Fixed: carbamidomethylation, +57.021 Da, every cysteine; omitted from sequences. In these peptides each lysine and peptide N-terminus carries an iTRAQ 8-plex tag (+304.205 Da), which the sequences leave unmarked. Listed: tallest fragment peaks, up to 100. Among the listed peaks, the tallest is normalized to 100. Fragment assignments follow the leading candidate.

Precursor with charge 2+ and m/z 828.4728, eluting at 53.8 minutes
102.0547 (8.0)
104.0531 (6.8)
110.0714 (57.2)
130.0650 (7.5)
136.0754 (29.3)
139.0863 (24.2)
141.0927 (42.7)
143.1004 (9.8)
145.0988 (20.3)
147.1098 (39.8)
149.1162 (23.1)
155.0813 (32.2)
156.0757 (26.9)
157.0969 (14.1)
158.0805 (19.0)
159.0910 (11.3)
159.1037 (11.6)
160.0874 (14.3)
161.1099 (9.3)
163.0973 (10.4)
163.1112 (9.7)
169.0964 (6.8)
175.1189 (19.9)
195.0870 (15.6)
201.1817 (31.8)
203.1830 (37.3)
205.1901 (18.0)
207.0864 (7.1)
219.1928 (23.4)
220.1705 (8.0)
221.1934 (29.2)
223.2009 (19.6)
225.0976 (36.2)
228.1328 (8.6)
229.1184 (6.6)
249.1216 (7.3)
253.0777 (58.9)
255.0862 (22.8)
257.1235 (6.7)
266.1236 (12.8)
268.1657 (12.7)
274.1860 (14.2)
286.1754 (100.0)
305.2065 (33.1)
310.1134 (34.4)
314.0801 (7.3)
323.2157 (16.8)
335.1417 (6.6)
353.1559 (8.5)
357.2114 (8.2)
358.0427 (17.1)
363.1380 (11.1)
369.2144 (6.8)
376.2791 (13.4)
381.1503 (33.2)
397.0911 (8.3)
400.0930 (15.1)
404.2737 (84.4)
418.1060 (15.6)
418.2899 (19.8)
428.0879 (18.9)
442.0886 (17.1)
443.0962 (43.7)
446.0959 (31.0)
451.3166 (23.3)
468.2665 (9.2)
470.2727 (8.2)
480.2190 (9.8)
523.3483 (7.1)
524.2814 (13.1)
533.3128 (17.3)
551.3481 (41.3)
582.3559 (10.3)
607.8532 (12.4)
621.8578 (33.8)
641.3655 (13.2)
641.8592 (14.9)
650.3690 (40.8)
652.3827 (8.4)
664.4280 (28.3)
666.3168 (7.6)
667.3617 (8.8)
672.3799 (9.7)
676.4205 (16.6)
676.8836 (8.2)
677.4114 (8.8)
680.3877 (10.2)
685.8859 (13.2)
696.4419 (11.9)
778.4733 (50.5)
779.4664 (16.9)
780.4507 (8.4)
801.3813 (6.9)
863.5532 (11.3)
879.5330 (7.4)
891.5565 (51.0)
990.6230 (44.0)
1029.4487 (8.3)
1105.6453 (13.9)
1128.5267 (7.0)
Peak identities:
110.0714  imm. H
266.1236  HGA internal
268.1657  y3-H2O
286.1754  y3
310.1134  DHG internal
357.2114  y4
381.1503  DHGA internal
523.3483  a2
551.3481  b2
621.8578  b8++
641.3655  b9-H2O++
641.8592  b9-NH3++
650.3690  b9++
664.4280  b3
666.3168  y7
676.8836  b10-H2O++
685.8859  b10++
778.4733  b4
891.5565  b5
990.6230  b6
1105.6453  b7
Likeliest peptide: VFINLVDHGAPGI - 99%
PTMs: only the fixed ones
Molecular formula: C70[13C]7H122N19[15N]O20
Mass error: -2.4 ppm
Matched intensity: 31%
Cleavages seen: 9 of 12
Protein's organism: Penaeus vannamei
Cleavage: one end was not made by the enzyme

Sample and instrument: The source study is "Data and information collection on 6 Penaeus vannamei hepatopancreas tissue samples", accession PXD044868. The sample is from Penaeus vannamei. Experimental condition: material: hepatopancreas; treatment: white spot syndrome virus infection; time: 12 h post infection. enzyme=trypsin. The measurements were made on Q Exactive HF.